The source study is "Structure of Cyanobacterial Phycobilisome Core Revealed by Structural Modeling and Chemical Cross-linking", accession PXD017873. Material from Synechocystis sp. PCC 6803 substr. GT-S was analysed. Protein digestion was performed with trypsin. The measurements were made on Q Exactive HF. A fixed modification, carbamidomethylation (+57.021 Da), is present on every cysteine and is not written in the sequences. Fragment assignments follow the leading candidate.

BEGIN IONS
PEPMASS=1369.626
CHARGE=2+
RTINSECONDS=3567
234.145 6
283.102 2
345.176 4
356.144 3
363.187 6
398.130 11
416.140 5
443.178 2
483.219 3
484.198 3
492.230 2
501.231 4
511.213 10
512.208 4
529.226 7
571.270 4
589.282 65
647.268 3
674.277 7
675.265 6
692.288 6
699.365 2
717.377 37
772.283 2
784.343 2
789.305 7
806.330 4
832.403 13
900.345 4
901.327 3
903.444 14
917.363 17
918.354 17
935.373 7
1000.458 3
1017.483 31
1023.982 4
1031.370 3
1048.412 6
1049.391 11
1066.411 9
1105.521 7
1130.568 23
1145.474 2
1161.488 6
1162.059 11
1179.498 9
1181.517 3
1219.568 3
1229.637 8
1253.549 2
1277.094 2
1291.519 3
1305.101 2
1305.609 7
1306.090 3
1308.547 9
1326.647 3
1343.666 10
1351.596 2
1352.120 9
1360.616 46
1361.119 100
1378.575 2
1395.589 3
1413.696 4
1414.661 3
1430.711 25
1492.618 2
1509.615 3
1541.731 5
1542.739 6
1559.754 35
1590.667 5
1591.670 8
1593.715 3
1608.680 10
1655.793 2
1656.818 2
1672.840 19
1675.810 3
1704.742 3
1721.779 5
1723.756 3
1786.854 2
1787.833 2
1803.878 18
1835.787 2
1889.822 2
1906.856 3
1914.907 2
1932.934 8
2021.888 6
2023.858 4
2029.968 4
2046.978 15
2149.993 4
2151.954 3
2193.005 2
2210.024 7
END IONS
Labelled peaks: y2 (234.15), y3 (363.19), y4 (492.23), y5 (589.28), y6 (717.38), y7 (832.40), y8 (903.44), y9 (1017.48), y10 (1130.57), y11 (1229.64), y12 (1343.67), y13 (1430.71), y14 (1559.75), y15 (1672.84), y16 (1803.88), y17 (1932.93), y18 (2046.98), y18^2 (1023.98), y19 (2210.02), y19^2 (1105.52), y20^2 (1162.06), y21^2 (1219.57), y23^2 (1305.10), b4 (416.14), b5 (529.23), b6 (692.29), b7 (806.33), b8 (935.37), b9 (1066.41), b10 (1179.50), b11 (1308.55), b13 (1509.62), b14 (1608.68), b15 (1721.78), b17 (1906.86), b18 (2021.89), y3-18 (345.18), y5-18 (571.27), y6-18 (699.37), y9-17 (1000.46), y12-17 (1326.65), y13-17 (1413.70), y14-18 (1541.73), y14-17 (1542.74), y16-17 (1786.85), y17-18 (1914.91), y19-17 (2193.01), b3-18 (283.10), b4-18 (398.13), b5-18 (511.21), b6-18 (674.28), b6-17 (675.27), b7-17 (789.31), b8-18 (917.36), b8-17 (918.35), b9-18 (1048.41), b9-17 (1049.39), b10-18 (1161.49), b11-17 (1291.52), b14-18 (1590.67), b14-17 (1591.67), b15-17 (1704.74), b17-17 (1889.82), a5 (501.23), precursor-18^2 (1360.62), precursor-17^2 (1361.12), internal-PEE (356.14), internal-PEES (443.18), y23^2 isotope (1305.61)
Leading candidate: EGNDLYNEMIESNVINADKPEESK [99%]
Formula: C114H180N30O46S
Monoisotopic mass: 2737.2389 Da
Bonds covered: 21 of 23
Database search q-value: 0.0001
From protein: ATP synthase subunit beta (atpD, P26527)
Position in protein: 198-221
Species: Synechocystis sp.
Observed mass: 2737.237 Da